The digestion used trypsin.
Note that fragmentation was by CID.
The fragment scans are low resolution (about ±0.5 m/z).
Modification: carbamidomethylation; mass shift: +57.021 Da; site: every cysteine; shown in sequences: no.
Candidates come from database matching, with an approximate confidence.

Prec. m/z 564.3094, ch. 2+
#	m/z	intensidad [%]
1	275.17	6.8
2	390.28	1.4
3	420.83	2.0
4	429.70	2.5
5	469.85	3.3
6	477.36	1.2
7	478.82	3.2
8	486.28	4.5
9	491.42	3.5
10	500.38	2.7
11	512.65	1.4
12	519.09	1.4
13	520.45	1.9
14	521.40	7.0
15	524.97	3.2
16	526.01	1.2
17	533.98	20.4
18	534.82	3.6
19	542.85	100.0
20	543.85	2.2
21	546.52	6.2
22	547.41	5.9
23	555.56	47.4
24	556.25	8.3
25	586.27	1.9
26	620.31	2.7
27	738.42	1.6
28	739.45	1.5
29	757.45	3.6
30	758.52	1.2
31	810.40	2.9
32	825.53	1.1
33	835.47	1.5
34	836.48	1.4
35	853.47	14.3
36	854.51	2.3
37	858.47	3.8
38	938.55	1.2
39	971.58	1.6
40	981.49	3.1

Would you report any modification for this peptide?
Yes, record carbamylation on the N-terminus.

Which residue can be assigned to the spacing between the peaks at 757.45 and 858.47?
The match is threonine (T): gap 101.02, residue mass 101.05.

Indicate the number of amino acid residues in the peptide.
The peptide is 9 residues long.

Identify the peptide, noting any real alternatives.
(carb)-ILTHTEDKK
Posterior probability: 85%

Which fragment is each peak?
275.17  y2
390.28  y3
429.70  y7++
486.28  y8++
555.56  parent-H2O++
556.25  parent-NH3++
620.31  y5
738.42  b6
757.45  y6
758.52  y6 M+1
853.47  b7
854.51  b7 M+1
858.47  y7
981.49  b8

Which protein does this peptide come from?
ATP-dependent Clp protease proteolytic subunit (clpP, P80244), residues 189 to 197.